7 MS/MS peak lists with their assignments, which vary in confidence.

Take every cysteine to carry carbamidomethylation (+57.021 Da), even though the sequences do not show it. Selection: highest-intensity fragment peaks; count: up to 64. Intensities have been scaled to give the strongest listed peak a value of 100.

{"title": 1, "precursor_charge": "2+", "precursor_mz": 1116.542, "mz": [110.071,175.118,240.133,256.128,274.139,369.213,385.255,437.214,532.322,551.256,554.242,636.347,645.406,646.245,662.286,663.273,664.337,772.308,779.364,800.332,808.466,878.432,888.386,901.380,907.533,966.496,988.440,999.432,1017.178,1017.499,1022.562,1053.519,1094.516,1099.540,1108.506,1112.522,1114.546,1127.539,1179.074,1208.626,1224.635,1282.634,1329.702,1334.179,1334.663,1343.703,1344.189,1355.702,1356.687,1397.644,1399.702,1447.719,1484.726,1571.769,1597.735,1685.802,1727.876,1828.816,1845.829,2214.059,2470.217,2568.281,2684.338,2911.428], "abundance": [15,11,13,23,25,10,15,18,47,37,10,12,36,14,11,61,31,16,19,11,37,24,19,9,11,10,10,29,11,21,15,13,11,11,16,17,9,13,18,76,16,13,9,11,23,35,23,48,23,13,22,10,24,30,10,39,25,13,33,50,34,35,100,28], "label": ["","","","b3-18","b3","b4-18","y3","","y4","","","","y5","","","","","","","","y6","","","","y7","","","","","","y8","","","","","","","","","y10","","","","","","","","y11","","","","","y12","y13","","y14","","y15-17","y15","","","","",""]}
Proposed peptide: TATLCNSEFGEDVYIFRPL
P(correct): 90%

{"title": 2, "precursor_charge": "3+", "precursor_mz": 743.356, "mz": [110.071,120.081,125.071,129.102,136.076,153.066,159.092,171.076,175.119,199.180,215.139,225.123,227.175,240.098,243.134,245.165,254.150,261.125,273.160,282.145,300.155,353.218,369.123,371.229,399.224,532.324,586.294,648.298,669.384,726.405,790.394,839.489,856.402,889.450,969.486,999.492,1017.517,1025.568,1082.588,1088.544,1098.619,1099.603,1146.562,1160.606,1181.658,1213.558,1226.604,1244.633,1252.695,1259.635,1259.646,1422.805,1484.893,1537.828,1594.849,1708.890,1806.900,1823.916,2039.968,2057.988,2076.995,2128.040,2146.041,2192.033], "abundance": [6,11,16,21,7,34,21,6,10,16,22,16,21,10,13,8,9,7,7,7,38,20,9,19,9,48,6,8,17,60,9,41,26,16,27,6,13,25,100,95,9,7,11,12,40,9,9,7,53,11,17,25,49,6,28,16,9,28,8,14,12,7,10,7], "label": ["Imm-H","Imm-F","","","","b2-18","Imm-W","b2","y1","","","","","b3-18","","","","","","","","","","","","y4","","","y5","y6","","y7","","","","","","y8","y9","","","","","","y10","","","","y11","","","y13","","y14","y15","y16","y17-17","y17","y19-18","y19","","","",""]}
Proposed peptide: (+42.01)-AGSM(+15.99)DNGDGIAVGWLGHPIFR
P(correct): 80%

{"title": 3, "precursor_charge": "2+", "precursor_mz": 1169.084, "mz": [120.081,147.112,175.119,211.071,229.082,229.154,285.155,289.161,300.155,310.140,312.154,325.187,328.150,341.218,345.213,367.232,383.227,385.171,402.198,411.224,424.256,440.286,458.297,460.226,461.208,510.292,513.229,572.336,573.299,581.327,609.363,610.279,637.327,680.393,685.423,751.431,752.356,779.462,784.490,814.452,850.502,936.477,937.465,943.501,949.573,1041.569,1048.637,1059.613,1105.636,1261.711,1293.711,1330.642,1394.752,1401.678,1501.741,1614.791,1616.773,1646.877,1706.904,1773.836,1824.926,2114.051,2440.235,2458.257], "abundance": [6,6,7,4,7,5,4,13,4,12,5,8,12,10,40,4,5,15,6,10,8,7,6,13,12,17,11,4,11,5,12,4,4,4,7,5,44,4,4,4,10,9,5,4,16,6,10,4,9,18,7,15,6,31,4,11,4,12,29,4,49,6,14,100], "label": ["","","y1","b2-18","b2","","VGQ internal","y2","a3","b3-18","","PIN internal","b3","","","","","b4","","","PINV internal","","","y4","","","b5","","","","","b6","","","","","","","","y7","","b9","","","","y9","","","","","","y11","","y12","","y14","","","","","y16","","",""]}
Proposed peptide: (+26.02)-DSVGQPINVACEVQQLLGNNR
P(correct): 85%

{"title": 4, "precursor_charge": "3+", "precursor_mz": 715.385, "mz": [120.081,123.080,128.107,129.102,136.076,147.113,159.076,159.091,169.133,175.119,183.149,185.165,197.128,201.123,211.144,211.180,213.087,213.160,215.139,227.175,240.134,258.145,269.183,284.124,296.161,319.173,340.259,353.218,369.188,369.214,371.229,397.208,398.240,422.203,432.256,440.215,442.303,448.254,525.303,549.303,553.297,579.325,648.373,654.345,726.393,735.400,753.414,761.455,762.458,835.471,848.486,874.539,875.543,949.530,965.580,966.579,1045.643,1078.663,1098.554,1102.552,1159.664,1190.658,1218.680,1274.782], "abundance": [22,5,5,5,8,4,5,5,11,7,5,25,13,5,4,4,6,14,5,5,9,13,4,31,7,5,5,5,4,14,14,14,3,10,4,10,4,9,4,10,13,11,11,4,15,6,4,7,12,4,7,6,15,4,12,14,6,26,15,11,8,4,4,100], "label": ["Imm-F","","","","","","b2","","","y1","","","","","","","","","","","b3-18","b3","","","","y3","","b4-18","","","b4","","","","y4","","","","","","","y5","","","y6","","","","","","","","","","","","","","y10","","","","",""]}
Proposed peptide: ASVLTSGITTIGDSLFFLGSR via the M+2 peak
P(correct): 90%

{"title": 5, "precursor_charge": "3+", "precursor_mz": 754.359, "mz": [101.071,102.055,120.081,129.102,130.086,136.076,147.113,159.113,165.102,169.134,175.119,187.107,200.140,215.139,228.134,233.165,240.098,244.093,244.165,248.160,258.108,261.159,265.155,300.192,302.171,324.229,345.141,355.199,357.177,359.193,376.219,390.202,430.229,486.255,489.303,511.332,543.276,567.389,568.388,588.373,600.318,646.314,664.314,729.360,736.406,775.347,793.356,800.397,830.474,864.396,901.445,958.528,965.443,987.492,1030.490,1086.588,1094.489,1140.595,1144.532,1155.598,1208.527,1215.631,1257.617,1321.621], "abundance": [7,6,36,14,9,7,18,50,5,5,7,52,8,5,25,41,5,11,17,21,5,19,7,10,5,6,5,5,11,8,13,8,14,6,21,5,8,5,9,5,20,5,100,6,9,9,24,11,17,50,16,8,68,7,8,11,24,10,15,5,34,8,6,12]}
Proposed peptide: unassigned

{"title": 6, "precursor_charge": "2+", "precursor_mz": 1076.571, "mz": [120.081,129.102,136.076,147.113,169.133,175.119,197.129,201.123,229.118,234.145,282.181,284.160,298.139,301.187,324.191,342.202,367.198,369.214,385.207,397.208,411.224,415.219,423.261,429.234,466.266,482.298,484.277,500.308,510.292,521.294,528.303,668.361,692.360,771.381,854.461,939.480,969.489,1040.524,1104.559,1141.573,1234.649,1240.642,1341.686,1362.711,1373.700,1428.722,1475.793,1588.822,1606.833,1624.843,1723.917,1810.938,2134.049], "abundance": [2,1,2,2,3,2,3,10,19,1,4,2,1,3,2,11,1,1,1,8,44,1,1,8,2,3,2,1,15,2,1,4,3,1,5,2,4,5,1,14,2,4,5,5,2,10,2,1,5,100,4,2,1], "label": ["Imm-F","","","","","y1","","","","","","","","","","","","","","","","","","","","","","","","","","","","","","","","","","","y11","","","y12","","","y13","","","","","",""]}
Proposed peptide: SAGFQALIQFQLQQSAVSAR via the M+2 peak
P(correct): 60%
Could also be: YLRGTTSTSRLLTASEEHK via the M+2 peak, probability 15%

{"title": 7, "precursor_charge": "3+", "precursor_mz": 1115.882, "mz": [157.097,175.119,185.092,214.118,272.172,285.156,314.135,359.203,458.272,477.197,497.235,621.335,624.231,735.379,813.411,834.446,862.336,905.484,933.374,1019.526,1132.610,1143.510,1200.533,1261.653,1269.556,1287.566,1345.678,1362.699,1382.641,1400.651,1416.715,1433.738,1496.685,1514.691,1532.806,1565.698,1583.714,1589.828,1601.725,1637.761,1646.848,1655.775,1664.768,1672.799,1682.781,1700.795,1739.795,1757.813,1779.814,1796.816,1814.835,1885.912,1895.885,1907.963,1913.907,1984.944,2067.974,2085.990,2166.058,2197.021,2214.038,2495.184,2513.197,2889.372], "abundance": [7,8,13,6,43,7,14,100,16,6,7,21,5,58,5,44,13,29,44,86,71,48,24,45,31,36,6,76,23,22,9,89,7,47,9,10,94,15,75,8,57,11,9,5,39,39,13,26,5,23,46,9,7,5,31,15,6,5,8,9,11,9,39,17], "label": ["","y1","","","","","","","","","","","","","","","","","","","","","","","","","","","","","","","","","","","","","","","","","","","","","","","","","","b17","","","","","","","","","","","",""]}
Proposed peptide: PM(+15.99)DNQQNTVTAQGRTNIRETTGLIIQNCR
P(correct): 35%

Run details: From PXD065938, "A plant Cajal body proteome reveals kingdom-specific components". Source species: Nicotiana benthamiana. The protein sample was treated with trypsin for digestion. Peaks come from MaxQuant's processed lists, in which most multiply charged fragments are given as 1+.